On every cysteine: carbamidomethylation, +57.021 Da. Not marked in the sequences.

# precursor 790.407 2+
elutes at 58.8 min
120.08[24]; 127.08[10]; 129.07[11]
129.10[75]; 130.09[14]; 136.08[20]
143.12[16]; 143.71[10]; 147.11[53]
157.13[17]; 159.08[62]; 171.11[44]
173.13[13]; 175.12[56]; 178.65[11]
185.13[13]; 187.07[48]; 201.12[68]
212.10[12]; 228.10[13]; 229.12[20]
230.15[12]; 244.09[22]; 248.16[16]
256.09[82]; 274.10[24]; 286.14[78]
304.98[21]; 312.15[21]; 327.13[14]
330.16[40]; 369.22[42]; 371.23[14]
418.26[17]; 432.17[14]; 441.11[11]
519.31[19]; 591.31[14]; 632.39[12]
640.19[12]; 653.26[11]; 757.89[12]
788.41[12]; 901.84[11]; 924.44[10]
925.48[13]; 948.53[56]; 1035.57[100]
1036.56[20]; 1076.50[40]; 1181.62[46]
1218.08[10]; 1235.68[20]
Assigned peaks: y1 147.11, y2 248.16, y4 418.26, y5 519.31, y6 632.39, y10 948.53, y11 1035.57, y13 1235.68, b2 187.07, b3 274.10, b5 432.17, y1-H2O 129.10, y1-NH3 130.09, y2-H2O 230.15, b3-H2O 256.09, b4-H2O 327.13, a2 159.08
Best match: DASASLSGTSALTGLTK, probability 99%
Molecular formula: C65H114N18O27
Intensity explained: 44%
Bond coverage: 11 of 16
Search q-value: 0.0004
From protein: Integrator complex subunit 1 (Ints1, Q6P4S8)
Organism: Mus musculus
Precursor neutral mass: 1578.799 Da
Residues the ladder does not order: D1-A2, G8-A11, G14-L15

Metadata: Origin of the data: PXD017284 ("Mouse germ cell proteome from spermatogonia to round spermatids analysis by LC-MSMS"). This sample is of Mus musculus origin. Conditions of this sample: material: male germ cells; fraction: fraction 3. Protein digestion was performed with trypsin. Fragmentation was carried out by HCD, with Q Exactive HF as the instrument.